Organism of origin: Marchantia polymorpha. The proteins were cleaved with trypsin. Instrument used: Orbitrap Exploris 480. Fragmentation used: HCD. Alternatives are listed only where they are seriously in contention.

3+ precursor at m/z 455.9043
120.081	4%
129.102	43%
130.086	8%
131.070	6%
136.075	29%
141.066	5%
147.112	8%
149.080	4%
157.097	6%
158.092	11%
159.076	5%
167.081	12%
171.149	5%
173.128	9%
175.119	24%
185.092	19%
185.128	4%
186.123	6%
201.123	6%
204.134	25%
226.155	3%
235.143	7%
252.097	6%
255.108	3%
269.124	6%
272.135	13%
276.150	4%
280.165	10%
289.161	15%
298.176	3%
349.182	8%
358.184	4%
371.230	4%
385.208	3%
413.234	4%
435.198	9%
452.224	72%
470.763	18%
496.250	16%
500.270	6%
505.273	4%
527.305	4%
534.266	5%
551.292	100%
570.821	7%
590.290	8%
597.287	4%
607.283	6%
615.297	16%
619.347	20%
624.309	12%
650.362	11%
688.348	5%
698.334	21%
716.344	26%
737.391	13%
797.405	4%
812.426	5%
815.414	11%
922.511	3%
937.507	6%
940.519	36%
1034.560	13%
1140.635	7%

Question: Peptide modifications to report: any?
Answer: None.

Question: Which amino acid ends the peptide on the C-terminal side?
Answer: Arginine, i.e. R.

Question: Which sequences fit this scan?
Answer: KLEEDTVVYNR
Match confidence: 99%

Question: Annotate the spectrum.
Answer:
175.119,y1
289.161,y2
452.224,y3
551.292,y4
276.150,y4 2+
650.362,y5
371.230,b3
500.270,b4
615.297,b5
716.344,b6
815.414,b7
158.092,y1-NH3
272.135,y2-NH3
435.198,y3-NH3
534.266,y4-NH3
597.287,b5-H2O
698.334,b6-H2O
797.405,b7-H2O
688.348,a6
173.128,int(TV-CO)
201.123,int(TV)
136.075,immonium Y

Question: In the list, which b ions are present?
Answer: b3, b4, b5, b6 and b7.

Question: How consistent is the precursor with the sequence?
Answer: theoretical_mz=455.9051; error=-1.8 ppm.